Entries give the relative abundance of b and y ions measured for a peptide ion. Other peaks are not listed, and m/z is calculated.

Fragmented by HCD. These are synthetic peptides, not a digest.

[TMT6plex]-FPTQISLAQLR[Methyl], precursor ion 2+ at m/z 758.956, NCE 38
189.135 430 y1
302.219 30 y2
377.239 999 b1
430.277 30 y3
474.291 30 b2
501.314 50 y4
570.840 20 y10(2+)
575.339 50 b3
614.398 40 y5
701.430 130 y6
703.398 150 b4
814.515 80 y7
816.482 70 b5
903.514 80 b6
942.573 50 y8
1016.598 40 b7
1043.621 50 y9
1087.635 60 b8
1140.674 490 y10
1215.693 40 b9
1328.778 10 b10

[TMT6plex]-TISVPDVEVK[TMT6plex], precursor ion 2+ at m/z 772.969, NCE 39
331.218 430 b1
376.276 450 y1
444.302 310 b2
458.271 20 y6(2+)
475.344 310 y2
531.334 999 b3
604.387 150 y3
630.402 450 b4
703.455 360 y4
818.482 50 y5
842.482 210 b6
915.535 839 y6
941.551 40 b7
1014.603 70 y7
1070.593 70 b8
1101.635 110 y8
1169.661 50 b9
1214.719 70 y9

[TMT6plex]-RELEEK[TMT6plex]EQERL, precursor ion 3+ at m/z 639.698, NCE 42
132.102 91 y1
258.161 91 b2(2+)
288.203 555 y2
379.224 141 b4(2+)
386.271 414 b1
443.745 61 b5(2+)
515.314 121 b2
516.306 212 y6(2+)
545.304 474 y4
580.827 121 y7(2+)
645.349 252 y8(2+)
674.347 161 y5
686.895 353 b7(2+)
701.891 242 y9(2+)
750.925 151 b8(2+)
757.441 293 b4
766.412 303 y10(2+)
815.446 999 b9(2+)
886.483 303 b5

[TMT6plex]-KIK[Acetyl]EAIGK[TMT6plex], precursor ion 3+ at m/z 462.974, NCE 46
321.231 70 b3(2+)
376.276 300 y1
433.297 999 y2
471.349 400 b2
546.381 240 y3
617.418 120 y4
641.455 70 b3
746.461 40 y5
770.497 80 b4
841.534 20 b5

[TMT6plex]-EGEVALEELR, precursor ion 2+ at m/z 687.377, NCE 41
175.119 919 y1
288.203 869 y2
359.213 260 b1
416.234 130 b2
417.246 240 y3
545.277 829 b3
546.288 230 y4
644.345 709 b4
659.372 60 y5
715.382 999 b5
730.409 100 y6
828.466 330 b6
829.478 290 y7
957.509 250 b7
958.520 120 y8
1015.542 230 y9
1086.552 100 b8

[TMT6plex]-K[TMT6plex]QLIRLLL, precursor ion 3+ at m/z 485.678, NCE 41
132.102 131 y1
245.186 105 y2
294.218 158 b1(2+)
358.247 618 b2(2+)
414.789 999 b3(2+)
434.803 26 y7(2+)
471.331 579 b4(2+)
514.371 171 y4
549.382 39 b5(2+)
587.428 39 b1
627.455 118 y5
715.487 26 b2
740.539 79 y6
828.571 26 b3
868.598 118 y7
941.655 26 b4